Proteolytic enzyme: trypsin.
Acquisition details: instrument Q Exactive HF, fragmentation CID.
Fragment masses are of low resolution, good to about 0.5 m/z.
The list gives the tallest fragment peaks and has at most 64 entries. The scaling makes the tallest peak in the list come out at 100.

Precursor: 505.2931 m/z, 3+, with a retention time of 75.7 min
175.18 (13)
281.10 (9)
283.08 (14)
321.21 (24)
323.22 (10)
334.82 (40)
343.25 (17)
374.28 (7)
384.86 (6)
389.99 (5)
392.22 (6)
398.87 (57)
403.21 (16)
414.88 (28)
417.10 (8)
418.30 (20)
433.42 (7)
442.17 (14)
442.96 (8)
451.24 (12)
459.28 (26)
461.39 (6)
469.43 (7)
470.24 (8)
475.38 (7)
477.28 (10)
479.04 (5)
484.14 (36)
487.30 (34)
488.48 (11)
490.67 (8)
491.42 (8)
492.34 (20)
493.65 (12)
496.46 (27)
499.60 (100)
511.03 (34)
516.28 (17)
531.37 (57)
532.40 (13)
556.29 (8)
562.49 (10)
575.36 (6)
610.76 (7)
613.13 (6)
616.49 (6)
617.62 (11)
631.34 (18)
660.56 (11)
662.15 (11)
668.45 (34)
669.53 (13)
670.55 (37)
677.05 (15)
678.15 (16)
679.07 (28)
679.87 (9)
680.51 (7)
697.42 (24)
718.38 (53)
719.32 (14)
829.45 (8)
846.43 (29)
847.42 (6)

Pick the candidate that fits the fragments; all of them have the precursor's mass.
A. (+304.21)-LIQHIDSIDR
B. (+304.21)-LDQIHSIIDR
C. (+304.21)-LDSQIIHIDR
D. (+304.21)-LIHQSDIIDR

D

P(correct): 0.99
Assigned peaks: 175.18: y1 +R; 403.21: y3 +ID; 516.28: y4 +I; 631.34: y5 +D; 718.38: y6 +S; 846.43: y7 +Q; 492.34: y8++ +H; 418.30: b1 +(+304.21)-L; 531.37: b2 +I; 668.45: b3 +H; 334.82: b3++; 398.87: b4++ +Q; 442.17: b5++ +S; 556.29: b7++ +DI; 670.55: b9++ +ID; 829.45: y7-NH3; 414.88: y7-H2O++; 433.42: b5-H2O++; 532.40: b2 isotope; 669.53: b3 isotope; 719.32: y6 isotope; 847.42: y7 isotope